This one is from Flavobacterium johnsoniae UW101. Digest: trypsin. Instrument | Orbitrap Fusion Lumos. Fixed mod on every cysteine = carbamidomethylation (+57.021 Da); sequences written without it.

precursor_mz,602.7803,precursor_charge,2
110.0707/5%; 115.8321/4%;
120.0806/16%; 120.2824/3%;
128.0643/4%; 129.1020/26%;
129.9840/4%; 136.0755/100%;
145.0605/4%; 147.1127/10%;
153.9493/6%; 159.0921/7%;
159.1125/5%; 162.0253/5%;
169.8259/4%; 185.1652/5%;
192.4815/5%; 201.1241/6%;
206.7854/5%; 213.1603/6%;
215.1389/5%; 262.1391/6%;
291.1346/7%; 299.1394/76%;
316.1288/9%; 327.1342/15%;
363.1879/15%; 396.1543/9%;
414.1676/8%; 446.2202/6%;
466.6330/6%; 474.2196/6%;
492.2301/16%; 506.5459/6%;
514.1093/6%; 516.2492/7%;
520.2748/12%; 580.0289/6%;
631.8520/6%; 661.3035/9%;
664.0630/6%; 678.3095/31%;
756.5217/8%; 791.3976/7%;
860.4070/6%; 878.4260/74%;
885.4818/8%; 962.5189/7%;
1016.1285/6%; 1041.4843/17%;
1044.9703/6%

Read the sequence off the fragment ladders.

The precursor, m/z 602.7803 with charge state 2+, has neutral mass 1203.546 Da.

From a start of water plus a proton (19.018), the y ions read from the C-terminal end:
y1 147.1127: +128.0949 = K
y2 262.1391: +115.0264 = D
y3 363.1879: +101.0488 = T
y4 492.2301: +129.0422 = E
y5 678.3095: +186.0794 = W
y6 791.3976: +113.0881 = L/I
y7 878.4260: +87.0284 = S
y8 1041.4843: +163.0583 = Y
From the last y ion up to MH+: 163.07 = Y

We read the b series from the N-terminus, starting from a proton (1.007):
b2 327.1342: +326.1269 = perhaps Y + Y
b3 414.1676: +87.0334 = S

The matching sequence is YYSIWETDK, which has a calculated mass of 1203.545 Da. The steps do not tell L from I, so the letters chosen there are not shown by the ladders.

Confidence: confident, 99%
Peak assignments: {"imm Y": 136.0755, "a2": 299.1394, "y7": 878.4260, "y5": 678.3095, "y1-H2O": 129.1020, "y8": 1041.4843, "y4": 492.2301, "y3": 363.1879, "b2": 327.1342, "y1": 147.1127, "int. WE": 316.1288, "b3-H2O": 396.1543, "b3": 414.1676, "imm W": 159.0921, "int. SIWE": 516.2492, "y6": 791.3976, "y7-H2O": 860.4070, "y4-H2O": 474.2196, "int. SI": 201.1241, "y2": 262.1391}